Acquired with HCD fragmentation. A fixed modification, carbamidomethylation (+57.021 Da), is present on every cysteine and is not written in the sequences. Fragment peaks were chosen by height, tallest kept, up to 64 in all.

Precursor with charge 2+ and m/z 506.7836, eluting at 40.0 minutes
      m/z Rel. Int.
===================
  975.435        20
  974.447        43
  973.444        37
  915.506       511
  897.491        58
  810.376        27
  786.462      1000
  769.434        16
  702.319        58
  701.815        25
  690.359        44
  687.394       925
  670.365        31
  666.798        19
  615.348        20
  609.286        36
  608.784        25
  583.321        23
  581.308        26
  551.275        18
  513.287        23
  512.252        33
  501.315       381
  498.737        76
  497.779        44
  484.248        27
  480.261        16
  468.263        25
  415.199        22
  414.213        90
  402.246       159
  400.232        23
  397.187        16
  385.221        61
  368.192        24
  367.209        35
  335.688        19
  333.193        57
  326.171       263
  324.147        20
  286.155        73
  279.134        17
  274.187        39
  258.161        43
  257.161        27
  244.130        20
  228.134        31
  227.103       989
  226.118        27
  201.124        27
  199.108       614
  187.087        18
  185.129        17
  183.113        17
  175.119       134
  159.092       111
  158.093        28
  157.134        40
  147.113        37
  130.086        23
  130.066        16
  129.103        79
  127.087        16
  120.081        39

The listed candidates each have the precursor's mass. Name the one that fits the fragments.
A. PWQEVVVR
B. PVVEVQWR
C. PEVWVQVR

C; PEVWVQVR. Number of matched b and y ions: 3 for A, 2 for B and 10 for C.

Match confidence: very strong, 99%
Peak labels: y1-NH3 = 158.093, imm. W = 159.092, y1 = 175.119, a2 = 199.108, b2 = 227.103, int. VQ = 228.134, y2-NH3 = 257.161, int. VW-CO = 258.161, y2 = 274.187, int. VW = 286.155, b3 = 326.171, y5-NH3++ = 335.688, y3-NH3 = 385.221, int. EVW-H2O = 397.187, y3 = 402.246, int. WVQ = 414.213, int. EVW = 415.199, p-H2O++ = 497.779, y4 = 501.315, b4 = 512.252, y5-NH3 = 670.365, y5 = 687.394, y6-NH3 = 769.434, y6 = 786.462, y7-H2O = 897.491, y7 = 915.506